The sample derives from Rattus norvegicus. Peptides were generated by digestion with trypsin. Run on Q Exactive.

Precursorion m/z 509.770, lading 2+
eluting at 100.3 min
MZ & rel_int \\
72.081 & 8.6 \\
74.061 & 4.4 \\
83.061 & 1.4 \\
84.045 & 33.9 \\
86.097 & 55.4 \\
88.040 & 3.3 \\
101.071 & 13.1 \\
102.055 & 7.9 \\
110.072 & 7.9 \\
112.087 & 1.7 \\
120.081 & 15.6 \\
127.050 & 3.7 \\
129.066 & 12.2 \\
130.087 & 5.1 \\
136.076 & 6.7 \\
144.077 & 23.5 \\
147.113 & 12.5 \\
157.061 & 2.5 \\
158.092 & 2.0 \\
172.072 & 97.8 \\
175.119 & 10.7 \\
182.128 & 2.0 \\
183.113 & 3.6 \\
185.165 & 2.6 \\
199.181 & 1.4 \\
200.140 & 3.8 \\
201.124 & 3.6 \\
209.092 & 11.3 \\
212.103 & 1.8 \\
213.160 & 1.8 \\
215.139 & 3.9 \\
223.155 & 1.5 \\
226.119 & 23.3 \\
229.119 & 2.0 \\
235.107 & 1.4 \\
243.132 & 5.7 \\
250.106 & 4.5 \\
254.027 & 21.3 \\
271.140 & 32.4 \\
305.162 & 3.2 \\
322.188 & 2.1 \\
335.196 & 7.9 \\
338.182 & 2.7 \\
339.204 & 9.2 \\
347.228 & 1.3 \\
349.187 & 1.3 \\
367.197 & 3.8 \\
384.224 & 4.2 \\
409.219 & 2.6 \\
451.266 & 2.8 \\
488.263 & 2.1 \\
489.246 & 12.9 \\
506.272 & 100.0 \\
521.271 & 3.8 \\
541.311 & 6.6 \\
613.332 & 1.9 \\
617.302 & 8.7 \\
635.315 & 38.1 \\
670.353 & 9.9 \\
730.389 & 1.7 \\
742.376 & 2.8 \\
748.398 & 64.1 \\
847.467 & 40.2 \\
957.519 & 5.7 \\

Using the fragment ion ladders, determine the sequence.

A precursor at m/z 509.770 with charge 2+ means a neutral mass of 1017.525 Da.

With water plus a proton (19.018) as the starting point, the y ladder from the C-terminus reads:
y1 175.119: +156.101 = R
y2 322.188: +147.069 = F
y3 409.219: +87.031 = S
y4 506.272: +97.053 = P
y5 635.315: +129.043 = E
y6 748.398: +113.083 = L/I
y7 847.467: +99.069 = V
Last y ion to whole peptide (MH+): 171.07 = a gap, perhaps G + N

The b series goes from the N-terminus, and its starting value is a proton (1.007):
b? 172.072: +171.065 = a gap, perhaps G + N
b? 271.140: +99.068 = V
b? 384.224: +113.084 = L/I

Combined: {171.065}VLEPSFR. These steps give only the mass of each gap. Each L may be isoleucine.

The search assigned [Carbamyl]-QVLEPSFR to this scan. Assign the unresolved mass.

171.065 Da is [Carbamyl]-Q, whose residues add up to 171.064.
Total: 1017.524 Da calculated, 1017.525 Da from the precursor.

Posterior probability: 0.90
What each peak is:
| m/z | ion |
|---|---|
| 72.081 | imm V |
| 84.045 | imm E-H2O |
| 86.097 | imm L/I |
| 101.071 | imm Q |
| 102.055 | imm E |
| 112.087 | imm R-NH3 |
| 120.081 | imm F |
| 144.077 | a1 |
| 158.092 | y1-NH3 |
| 172.072 | b1 |
| 175.119 | y1 |
| 185.165 | int(VL-CO) |
| 213.160 | int(VL) |
| 215.139 | int(LE-CO) |
| 235.107 | int(SF) |
| 243.132 | int(LE) |
| 271.140 | b2 |
| 305.162 | y2-NH3 |
| 322.188 | y2 |
| 367.197 | b3-NH3 |
| 384.224 | b3 |
| 409.219 | y3 |
| 488.263 | y4-H2O |
| 489.246 | y4-NH3 |
| 506.272 | y4 |
| 617.302 | y5-H2O |
| 635.315 | y5 |
| 730.389 | y6-H2O |
| 748.398 | y6 |
| 847.467 | y7 |